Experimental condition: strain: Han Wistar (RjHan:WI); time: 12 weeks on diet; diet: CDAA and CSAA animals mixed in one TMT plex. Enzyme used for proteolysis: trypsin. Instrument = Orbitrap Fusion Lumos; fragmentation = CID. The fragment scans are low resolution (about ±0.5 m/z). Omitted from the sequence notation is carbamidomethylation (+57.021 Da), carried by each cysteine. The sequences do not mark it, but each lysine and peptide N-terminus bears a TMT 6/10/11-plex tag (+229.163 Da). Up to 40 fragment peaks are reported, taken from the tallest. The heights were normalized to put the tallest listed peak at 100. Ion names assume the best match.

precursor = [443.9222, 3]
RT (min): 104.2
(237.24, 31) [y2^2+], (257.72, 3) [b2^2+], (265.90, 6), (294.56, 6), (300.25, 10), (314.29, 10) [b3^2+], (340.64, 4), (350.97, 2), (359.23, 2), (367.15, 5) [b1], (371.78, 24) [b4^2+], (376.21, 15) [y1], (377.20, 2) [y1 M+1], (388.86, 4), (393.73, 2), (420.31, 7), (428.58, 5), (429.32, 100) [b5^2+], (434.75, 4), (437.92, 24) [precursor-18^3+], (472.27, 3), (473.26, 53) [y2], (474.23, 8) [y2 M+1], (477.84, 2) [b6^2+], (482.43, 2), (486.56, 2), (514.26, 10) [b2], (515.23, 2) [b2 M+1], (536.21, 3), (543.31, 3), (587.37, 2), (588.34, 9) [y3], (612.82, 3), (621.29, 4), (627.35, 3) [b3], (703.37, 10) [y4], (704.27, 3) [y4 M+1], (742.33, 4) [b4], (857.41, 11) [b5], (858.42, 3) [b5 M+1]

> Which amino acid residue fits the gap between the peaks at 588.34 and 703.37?
Observed 115.03, residue mass 115.03, matched to aspartate (D).

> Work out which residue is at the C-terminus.
Lysine (K)

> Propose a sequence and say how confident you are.
HFLDDPK (99%)

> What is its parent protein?
Allograft inflammatory factor 1 (Aif1, P55009), residues 30 to 36.

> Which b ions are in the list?
b1, b2, b3, b4, b5 and b6.